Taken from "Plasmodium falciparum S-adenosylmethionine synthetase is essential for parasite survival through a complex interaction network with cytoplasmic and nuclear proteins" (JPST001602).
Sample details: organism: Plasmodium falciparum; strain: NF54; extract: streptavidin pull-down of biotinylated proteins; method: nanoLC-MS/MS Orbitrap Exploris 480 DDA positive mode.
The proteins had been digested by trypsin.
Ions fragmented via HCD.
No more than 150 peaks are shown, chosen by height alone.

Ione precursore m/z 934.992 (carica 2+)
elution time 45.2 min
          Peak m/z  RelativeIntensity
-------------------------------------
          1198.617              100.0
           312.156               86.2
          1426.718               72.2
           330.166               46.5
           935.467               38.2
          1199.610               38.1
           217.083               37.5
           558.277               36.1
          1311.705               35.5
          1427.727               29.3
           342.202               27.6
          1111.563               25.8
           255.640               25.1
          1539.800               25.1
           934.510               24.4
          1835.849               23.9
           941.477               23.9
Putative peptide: DTILDISGLEQFFKDK
Estimated confidence: 0.90
Mods: none
Monoisotopic mass: 1867.9567 Da
Matched intensity: 84%
Backbone bonds with an ion: 7 of 15
Stretches of unproven order: D1-T2, G8-L9, E10-K16
Matched peaks:
941.48  y7
1111.56  y9
1198.62  y10
1311.71  y11
1426.72  y12
1539.80  y13
217.08  b2
330.17  b3
558.28  b5
312.16  b3-H2O
342.20  internal-ILD
1199.61  y10 13C
1427.73  y12 13C